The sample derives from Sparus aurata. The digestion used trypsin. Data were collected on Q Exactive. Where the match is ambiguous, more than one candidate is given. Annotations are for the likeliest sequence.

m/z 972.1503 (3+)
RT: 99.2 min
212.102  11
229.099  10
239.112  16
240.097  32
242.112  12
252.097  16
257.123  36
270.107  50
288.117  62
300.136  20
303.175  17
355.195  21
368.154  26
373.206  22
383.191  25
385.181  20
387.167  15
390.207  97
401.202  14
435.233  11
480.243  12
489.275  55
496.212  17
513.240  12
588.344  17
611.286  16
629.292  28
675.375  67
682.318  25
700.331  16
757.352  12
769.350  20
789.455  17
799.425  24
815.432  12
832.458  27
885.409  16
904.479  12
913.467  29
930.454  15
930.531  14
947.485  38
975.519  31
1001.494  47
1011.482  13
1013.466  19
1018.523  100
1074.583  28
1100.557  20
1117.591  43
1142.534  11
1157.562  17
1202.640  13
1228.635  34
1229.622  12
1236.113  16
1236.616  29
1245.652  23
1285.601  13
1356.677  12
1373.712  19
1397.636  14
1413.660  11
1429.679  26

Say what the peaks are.
y2 +QR = 303.175; y3 +S = 390.207; y4 +V = 489.275; y5 +V = 588.344; y6 +S = 675.375; y7 +R(+0.98) = 832.458; y8 +D = 947.485; y9 +A = 1018.523; y10 +V = 1117.591; y11 +Q = 1245.652; y12 +Q = 1373.712; b3 +EGT = 288.117; b4 +L = 401.202; b6 +PM = 629.292; b7 +A = 700.331; b12 = 1285.601; b13 +Q = 1413.660; y7-17 = 815.432; y8-17 = 930.454; y9-17 = 1001.494; y10-17 = 1100.557; y12-17 = 1356.677; b3-18 = 270.107; b4-18 = 383.191; b5-18 = 480.243; b6-18 = 611.286; b7-18 = 682.318; b8-18 = 769.350; b10-18 = 1011.482; a4 = 373.206; internal PM = 229.099; internal QQ = 257.123; internal PMA = 300.136; internal QQQ = 385.181; internal PMAS = 387.167; internal QQQQ = 513.240

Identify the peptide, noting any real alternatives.
EGTLPMASLEQQQQQQVADR(+0.98)SVVSQR [0.90]

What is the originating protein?
RAD21 cohesin complex component a (RAD21, A0A671X6B4), residues 481 to 506.

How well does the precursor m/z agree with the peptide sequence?
+1.4 ppm, based on a calculated m/z of 972.1490.

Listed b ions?
b3, b4, b6, b7, b12 and b13.